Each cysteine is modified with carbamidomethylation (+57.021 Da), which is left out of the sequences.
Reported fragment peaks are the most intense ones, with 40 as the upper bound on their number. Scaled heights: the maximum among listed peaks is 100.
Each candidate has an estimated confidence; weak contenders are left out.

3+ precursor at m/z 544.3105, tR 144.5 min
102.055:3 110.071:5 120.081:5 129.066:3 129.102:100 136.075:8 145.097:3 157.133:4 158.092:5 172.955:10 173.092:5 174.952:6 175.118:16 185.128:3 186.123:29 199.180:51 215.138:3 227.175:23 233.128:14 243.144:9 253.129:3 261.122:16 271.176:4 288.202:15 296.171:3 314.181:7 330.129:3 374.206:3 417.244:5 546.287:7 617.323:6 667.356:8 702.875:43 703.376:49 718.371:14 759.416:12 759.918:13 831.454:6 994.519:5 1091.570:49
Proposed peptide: ILAGGKPYITAEEIR (almost certain, 99%)
Calculated mass: 1629.9090 Da
Precursor mass error: +0.4 ppm
Matched intensity: 77%
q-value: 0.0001
Protein match: Alpha-actinin, sarcomeric (Bma-atn-1, A0A4E9FQY1)
Organism: Brugia malayi
Observed mass: 1629.910 Da
Peak assignments:
  175.12 y1
  288.20 y2
  417.24 y3
  546.29 y4
  617.32 y5
  718.37 y6
  831.45 y7
  994.52 y8
  1091.57 y9
  667.36 y12^2+
  702.88 y13^2+
  759.42 y14^2+
  227.18 b2
  158.09 y1-NH3
  271.18 y2-NH3
  199.18 a2
  129.07 int AG
  145.10 int TA-CO
  157.13 int LA-CO
  173.09 int TA
  185.13 int LA
  186.12 int GK
  215.14 int IT
  233.13 int PY-CO
  243.14 int GGK
  261.12 int PY
  314.18 int AGGK
  330.13 int AEE
  374.21 int PYI
  102.06 immonium E
  136.08 immonium Y
  703.38 y13^2+ 13C
  759.92 y14^2+ 13C

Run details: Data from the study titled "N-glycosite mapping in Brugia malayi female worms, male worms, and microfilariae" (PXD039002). Sample organism: Brugia malayi. The sample: material: whole worms; time: adult male; treatment: PNGase F deglycosylation in 18O water; extract: total tryptic peptides (no enrichment). Digestion of the proteins employed trypsin. The peptides were measured on Q Exactive.